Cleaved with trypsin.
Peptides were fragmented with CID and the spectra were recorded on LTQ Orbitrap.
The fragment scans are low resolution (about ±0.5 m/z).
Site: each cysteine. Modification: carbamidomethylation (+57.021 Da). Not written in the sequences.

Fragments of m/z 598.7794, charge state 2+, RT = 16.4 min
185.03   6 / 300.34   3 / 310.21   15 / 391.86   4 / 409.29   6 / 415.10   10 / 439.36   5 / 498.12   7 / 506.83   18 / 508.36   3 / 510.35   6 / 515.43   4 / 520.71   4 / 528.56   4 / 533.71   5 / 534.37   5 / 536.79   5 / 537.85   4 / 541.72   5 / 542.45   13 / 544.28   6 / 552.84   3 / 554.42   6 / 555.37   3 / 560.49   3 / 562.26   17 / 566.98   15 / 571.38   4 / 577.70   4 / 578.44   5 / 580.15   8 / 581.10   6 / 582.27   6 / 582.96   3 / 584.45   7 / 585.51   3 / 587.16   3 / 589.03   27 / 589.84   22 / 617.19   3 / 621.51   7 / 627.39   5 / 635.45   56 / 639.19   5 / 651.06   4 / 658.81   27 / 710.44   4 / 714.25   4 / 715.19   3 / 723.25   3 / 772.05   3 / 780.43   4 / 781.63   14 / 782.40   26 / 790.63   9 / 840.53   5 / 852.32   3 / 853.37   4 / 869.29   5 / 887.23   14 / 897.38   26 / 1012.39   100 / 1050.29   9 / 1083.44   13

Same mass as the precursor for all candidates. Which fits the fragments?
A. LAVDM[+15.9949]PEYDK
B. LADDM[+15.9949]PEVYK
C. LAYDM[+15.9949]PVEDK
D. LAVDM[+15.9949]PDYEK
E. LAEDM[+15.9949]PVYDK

It's B: LADDM[+15.9949]PEVYK.

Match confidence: 99%
Assignments:
y2: 310.21
y3: 409.29
y5: 635.45
y6: 782.40
y7: 897.38
y8: 1012.39
y8^2+: 506.83
y9: 1083.44
y9^2+: 542.45
b2: 185.03
b4: 415.10
b5: 562.26
b8: 887.23
b9: 1050.29
b5-H2O: 544.28
b8-H2O: 869.29